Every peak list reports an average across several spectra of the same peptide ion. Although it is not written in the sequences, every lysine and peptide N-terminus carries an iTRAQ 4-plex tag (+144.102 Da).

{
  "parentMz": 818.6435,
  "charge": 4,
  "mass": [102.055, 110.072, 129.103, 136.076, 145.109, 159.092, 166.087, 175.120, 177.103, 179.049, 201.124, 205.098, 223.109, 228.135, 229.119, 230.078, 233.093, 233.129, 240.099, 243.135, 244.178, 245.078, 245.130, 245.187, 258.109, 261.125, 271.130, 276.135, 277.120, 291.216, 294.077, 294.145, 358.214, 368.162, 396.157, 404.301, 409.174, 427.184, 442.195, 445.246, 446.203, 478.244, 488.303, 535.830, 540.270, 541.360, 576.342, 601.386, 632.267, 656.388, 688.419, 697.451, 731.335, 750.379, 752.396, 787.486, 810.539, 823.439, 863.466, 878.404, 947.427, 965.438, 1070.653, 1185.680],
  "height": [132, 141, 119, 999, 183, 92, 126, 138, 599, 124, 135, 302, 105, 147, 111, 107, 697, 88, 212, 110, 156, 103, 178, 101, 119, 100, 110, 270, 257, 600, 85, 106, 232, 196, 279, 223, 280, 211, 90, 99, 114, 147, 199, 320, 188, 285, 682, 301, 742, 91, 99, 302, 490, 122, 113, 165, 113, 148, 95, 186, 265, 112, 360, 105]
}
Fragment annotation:
| m/z | ion |
|---|---|
| 291.216 | y1 |
| 404.301 | y2 |
| 541.360 | y3 |
| 697.451 | y5 |
| 810.539 | y6 |
| 1070.653 | y8 |
| 535.830 | y8++ |
| 1185.680 | y9 |
| 446.203 | b3 |
| 632.267 | b5 |
| 731.335 | b6 |
| 878.404 | b7 |
| 965.438 | b8 |
| 947.427 | b8-H2O |
| 240.099 | int. GEA-H2O |
| 258.109 | int. GEA |
| 102.055 | imm E |
| 110.072 | imm H |
| 136.076 | imm Y |
| 145.109 | intact tag |
Best match: DGEADVFSYADDENDSVIDPYIGVHLK
Certainty: 90%
Lower-ranked matches: -
PTMs: only the fixed ones; Chemical formula: C139[13C]6H215N33[15N]2O51; Calculated mass: 3270.5448 Da; Cleavages seen: 12 of 26; Residues whose order the peaks leave open: D1-E3, A4-D5, Y9-I18, P20-Y21, G23-V24

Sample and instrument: Sample organism: Plasmodium falciparum. Fragmentation = HCD.